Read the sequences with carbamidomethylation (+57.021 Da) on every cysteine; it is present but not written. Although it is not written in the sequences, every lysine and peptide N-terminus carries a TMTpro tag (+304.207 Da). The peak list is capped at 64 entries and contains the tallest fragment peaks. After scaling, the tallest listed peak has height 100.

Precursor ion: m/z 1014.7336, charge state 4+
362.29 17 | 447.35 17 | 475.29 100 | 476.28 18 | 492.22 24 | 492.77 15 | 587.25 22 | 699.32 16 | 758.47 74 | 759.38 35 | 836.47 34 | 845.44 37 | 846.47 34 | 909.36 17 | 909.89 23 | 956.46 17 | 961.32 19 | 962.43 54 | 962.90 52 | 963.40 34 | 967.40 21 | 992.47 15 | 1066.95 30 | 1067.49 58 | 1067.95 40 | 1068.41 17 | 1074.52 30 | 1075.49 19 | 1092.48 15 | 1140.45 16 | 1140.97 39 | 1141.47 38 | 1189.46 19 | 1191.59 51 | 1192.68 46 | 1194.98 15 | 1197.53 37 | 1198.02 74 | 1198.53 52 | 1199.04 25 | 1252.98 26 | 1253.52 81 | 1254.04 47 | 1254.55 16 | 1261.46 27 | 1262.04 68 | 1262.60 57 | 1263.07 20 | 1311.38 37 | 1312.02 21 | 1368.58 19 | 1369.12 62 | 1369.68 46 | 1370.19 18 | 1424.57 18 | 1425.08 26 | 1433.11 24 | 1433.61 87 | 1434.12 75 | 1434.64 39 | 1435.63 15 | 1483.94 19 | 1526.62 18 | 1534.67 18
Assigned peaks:
699.32,y_5
836.47,y_6 +H
992.47,y_8 +GV
909.89,y_16++
967.40,y_17++ +D
1067.49,y_19++ +LS
1140.97,y_20++ +F
1198.02,y_21++ +N
1262.04,y_22++ +Q
1311.38,y_23++ +V
1369.12,y_24++ +D
1526.62,y_27++ +SVE
362.29,b_1 +G
475.29,b_2 +L
758.47,b_4 +PW
845.44,b_5 +S
1092.48,b_7 +CS
1534.67,b_11
1074.52,b_7-H2O
447.35,a_2
1191.59,y_11 or b_8
1433.11,y_25++ or b_22++
476.28,b_2 iso1
759.38,b_4 iso1
1075.49,b_7-H2O iso1
Best candidate: GLPWSCSVEDVQNFLSDCTIHDGAAGVHFIYTR
Estimated confidence: very strong, 99%
Modifications: only the fixed ones
Elemental formula: C173[13C]7H268N46[15N]2O55S2
Calculated mass: 4054.9267 Da
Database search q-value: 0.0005
From protein: Heterogeneous nuclear ribonucleoprotein F (HNRNPF, P52597)
Species: Homo sapiens

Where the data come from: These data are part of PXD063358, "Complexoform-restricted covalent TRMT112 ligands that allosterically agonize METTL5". The sample is from Homo sapiens. Sample details: strain: Ramos; material: cells; extract: streptavidin enrichment of probe-labelled proteins (protein-directed ABPP); method: TMT multiplex, MS3, Orbitrap; multiplexed conditions: DMSO or competitors FWG-1A, FWG-1B, FWG-2A, FWG-2B (50 µM, 3 h) followed by alkyne probes FWG-3A, FWG-3B, FWG-4A, FWG-4B (10 µM, 1 h); fraction: 09. Proteins were proteolysed with trypsin. Ions fragmented via CID. Fragment m/z values are accurate only to about 0.5.